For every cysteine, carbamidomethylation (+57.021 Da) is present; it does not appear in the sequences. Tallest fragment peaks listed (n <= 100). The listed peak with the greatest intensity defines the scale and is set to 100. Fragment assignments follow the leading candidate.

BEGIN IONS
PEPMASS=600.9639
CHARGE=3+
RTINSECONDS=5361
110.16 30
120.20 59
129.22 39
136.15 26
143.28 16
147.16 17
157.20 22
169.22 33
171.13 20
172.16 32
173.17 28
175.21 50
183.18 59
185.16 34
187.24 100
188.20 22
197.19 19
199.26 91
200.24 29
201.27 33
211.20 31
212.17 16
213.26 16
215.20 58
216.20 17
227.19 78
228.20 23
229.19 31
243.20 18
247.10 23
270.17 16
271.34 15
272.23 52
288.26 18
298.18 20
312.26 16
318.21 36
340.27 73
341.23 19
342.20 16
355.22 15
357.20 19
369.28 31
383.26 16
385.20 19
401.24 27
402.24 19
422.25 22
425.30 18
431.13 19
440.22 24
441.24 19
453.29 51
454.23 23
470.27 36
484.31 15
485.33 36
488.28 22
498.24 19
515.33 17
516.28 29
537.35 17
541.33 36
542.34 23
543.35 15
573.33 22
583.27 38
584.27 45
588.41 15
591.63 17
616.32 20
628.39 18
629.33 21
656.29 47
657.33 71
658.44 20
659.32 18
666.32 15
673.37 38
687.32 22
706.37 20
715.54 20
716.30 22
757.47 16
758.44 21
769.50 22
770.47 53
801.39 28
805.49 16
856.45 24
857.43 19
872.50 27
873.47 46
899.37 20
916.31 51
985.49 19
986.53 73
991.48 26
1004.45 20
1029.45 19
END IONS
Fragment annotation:
  120.20 imm. F
  136.15 imm. Y
  157.20 y1-H2O
  175.21 y1
  199.26 a2
  227.19 b2
  243.20 y3++
  312.26 a3
  340.27 b3
  425.30 a4
  453.29 b4
  485.33 y3
  515.33 y8++
  588.41 a5
  616.32 b5
  673.37 b6
  687.32 y5
  801.39 y6
  916.31 y7
  1029.45 y8
Top hit: (+26.02)-AELLYGVIDNSDFYR
Reliability: 0.90
Competing matches: none
Modified residues: an acetaldehyde adduct on the N-terminus
Precursor error: -1.7 ppm
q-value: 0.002
Precursor neutral mass: 1799.870 Da

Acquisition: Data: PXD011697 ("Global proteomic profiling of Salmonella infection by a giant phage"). The sample under study is from Salmonella phage SPN3US. Sample conditions: material: cells; medium: M9CA medium with glucose. Enzyme used for proteolysis: trypsin. Source instrument: Orbitrap Fusion Lumos. Low-resolution MS/MS; allow 0.5 m/z on fragment masses.